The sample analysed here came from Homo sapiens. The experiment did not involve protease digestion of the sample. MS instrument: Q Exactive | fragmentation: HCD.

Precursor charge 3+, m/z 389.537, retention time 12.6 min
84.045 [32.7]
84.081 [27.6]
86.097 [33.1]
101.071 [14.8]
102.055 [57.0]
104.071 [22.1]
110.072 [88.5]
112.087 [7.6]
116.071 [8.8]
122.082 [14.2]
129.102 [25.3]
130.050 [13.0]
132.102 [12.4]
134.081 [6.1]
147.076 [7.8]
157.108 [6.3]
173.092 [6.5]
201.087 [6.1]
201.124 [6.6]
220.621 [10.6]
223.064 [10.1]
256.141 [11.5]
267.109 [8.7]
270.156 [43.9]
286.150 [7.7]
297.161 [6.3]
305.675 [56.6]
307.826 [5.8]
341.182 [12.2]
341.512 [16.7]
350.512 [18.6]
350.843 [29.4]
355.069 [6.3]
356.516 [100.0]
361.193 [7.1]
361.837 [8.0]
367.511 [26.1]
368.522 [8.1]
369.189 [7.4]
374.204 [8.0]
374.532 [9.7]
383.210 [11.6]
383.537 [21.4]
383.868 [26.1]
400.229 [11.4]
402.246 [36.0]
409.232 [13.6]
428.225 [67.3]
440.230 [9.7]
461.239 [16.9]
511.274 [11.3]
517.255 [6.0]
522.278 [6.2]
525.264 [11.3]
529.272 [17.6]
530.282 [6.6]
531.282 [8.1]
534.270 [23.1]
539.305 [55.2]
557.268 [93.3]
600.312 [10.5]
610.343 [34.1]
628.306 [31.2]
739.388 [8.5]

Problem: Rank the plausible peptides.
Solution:
1) REAAEAHRQV (0.90)

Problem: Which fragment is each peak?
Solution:
y3	402.246
y4	539.305
y4++	270.156
y5	610.343
y5++	305.675
y6	739.388
b2	286.150
b4	428.225
b5	557.268
b6	628.306
b8++	461.239
b9++	525.264
y4-NH3	522.278
y5-NH3++	297.161
y6-H2O++	361.193
a4	400.229
a5	529.272
a6	600.312
precursor-H2O+++	383.537
precursor-NH3+++	383.868
internal EA-CO	173.092
internal EA	201.087
imm. E-H2O	84.045
imm. Q	101.071
imm. E	102.055
imm. H	110.072
imm. R-NH3	112.087